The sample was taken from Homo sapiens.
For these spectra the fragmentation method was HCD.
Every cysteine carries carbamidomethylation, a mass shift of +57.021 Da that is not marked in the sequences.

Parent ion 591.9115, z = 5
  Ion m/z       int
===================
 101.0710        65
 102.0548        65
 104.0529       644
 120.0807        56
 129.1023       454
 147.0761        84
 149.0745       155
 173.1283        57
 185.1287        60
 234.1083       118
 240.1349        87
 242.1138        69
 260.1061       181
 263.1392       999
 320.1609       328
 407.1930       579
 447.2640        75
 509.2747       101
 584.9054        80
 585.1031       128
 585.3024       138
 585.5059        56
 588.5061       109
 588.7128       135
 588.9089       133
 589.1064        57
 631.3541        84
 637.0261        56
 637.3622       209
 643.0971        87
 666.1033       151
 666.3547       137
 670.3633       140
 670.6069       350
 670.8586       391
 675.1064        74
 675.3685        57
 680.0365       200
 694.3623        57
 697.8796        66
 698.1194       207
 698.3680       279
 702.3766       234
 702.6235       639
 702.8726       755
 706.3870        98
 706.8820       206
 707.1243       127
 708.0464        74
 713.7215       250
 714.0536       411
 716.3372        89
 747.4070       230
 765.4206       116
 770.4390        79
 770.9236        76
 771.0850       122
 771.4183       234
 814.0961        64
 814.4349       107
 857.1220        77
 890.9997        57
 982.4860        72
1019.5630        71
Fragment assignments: 101.0710 = imm Q, 102.0548 = imm E, 104.0529 = imm M, 120.0807 = imm F, 147.0761 = y_1, 234.1083 = y_2, 260.1061 = b_2, 447.2640 = y_7++, 509.2747 = y_4, 588.5061 = p-NH3^5, 637.0261 = y_15+++, 637.3622 = y_5, 680.0365 = y_16+++, 697.8796 = y_11-NH3++, 706.3870 = y_11++, 713.7215 = y_17+++, 714.0536 = y_17+++ 13C, 716.3372 = b_6, 747.4070 = y_18+++, 765.4206 = y_6, 770.4390 = y_12++, 771.0850 = y_19+++, 771.4183 = y_19+++ 13C, 814.0961 = y_20+++, 814.4349 = y_20+++ 13C, 890.9997 = y_14++, 1019.5630 = y_16++
Call: MQQKEATTEQQLKELFEKQKFKSQ
Certainty: 99%
Mods: none
Elemental formula: C129H211N35O42S
Theoretical neutral mass: 2954.5172 Da
Share of listed intensity explained: 34%
Bonds covered: 16 of 23
Measured neutral mass: 2954.521 Da